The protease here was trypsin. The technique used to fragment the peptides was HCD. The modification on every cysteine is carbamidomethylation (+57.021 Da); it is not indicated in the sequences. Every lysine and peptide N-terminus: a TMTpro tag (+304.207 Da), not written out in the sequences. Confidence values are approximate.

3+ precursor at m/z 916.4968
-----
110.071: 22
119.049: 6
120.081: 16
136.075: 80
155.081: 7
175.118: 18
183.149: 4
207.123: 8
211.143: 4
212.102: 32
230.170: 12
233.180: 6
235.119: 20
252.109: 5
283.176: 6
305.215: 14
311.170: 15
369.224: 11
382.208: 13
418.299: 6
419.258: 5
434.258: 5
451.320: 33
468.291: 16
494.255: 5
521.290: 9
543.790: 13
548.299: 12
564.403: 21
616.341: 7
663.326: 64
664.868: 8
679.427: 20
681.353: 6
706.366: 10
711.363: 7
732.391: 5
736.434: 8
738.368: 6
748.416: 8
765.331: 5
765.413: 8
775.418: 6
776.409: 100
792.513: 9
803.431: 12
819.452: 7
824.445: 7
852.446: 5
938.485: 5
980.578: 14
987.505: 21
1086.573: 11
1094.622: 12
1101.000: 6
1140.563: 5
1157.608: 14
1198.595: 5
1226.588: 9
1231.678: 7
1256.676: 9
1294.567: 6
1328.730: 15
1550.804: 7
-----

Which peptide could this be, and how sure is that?
NEDIPNVAVYPHNGMIDLK
Confidence: near certain

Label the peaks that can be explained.
776.409 (b4) | 136.075 (immonium Y) | 663.326 (b3) | 451.320 (y1) | 212.102 (internal PN) | 110.071 (immonium H) | 987.505 (b6) | 564.403 (y2) | 235.119 (internal PH) | 679.427 (y3) | 1328.730 (y9) | 311.170 (internal PNV) | 1157.608 (b8) | 305.215 (intact tag) | 980.578 (y6) | 382.208 (internal PNVA) | 548.299 (b2) | 1094.622 (y7) | 1086.573 (b7) | 1256.676 (b9) | 792.513 (y4) | 664.868 (y9++) | 748.416 (a4) | 207.123 (internal PH-CO) | 616.341 (y8++) | 1231.678 (y8) | 419.258 (b1) | 252.109 (internal HN) | 211.143 (internal IP) | 183.149 (internal IP-CO)

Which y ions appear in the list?
y1, y2, y3, y4, y6, y7, y8 and y9.

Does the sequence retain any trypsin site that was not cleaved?
None present.

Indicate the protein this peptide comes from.
Sodium/potassium-transporting ATPase subunit beta-3 (ATP1B3, P54709), residues 195 to 213.

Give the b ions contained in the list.
b1, b2, b3, b4, b6, b7, b8 and b9.